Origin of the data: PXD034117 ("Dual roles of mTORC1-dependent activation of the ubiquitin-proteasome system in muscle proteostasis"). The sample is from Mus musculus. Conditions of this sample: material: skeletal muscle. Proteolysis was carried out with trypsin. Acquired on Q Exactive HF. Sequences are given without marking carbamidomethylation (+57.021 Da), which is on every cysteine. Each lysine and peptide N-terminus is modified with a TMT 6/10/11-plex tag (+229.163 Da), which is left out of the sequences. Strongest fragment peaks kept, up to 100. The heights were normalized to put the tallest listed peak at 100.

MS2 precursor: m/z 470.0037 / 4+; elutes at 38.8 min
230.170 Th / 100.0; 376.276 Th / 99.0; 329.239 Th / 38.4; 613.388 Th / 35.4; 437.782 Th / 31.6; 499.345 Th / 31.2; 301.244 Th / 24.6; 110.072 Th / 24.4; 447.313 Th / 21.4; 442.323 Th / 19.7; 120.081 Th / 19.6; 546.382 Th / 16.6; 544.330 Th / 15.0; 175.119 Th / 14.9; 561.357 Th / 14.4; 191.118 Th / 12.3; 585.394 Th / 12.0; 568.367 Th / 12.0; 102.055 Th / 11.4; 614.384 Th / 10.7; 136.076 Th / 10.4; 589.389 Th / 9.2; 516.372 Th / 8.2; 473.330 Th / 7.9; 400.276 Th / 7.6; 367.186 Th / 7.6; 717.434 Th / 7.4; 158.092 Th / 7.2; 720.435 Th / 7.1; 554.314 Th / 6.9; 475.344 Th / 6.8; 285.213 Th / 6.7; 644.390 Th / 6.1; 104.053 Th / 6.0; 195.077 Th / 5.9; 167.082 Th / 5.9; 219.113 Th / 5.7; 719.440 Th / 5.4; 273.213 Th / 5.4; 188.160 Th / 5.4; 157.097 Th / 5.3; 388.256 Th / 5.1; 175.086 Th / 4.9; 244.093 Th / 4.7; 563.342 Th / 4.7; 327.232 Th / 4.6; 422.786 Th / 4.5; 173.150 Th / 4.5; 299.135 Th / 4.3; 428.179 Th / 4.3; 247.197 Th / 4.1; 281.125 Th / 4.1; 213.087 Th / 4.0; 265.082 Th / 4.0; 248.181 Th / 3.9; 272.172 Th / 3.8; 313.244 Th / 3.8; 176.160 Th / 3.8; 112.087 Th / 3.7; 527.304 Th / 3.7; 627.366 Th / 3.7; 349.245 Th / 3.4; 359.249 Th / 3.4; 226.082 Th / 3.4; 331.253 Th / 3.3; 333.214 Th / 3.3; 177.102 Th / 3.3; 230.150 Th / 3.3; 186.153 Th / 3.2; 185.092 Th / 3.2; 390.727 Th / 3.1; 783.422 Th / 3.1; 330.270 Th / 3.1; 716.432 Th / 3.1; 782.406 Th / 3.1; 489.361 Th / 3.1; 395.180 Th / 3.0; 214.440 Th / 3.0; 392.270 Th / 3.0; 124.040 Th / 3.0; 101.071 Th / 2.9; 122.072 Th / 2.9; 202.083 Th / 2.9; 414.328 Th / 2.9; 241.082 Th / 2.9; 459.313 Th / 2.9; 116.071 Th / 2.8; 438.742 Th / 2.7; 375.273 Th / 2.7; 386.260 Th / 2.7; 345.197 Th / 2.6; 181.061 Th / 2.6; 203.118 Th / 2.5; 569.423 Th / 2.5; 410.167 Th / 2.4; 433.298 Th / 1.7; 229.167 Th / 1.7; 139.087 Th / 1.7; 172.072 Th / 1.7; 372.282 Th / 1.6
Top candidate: VLGNPSNEEM(+15.99)NAK 0.99
Molecular formula: C73[13C]8H135N19[15N]2O27S; Calculated mass: 1875.9766 Da; Error: +4.8 ppm; Explained intensity: 50%; Protein: Myosin light chain 1/3, skeletal muscle isoform (Myl1, P05977); Organism: Mus musculus; Observed mass: 1875.986 Da
What each peak is: 376.28 (y1); 447.31 (y2); 561.36 (y3); 329.24 (b1); 442.32 (b2); 499.35 (b3); 613.39 (b4); 359.25 (y1-NH3); 544.33 (y3-NH3); 644.39 (y4-CH4SO); 301.24 (a1); 414.33 (a2); 585.39 (a4); 281.13 (internal NPS-H2O); 299.14 (internal NPS); 428.18 (internal PSNE); 102.06 (immonium E); 104.05 (immonium M); 230.17 (intact tag)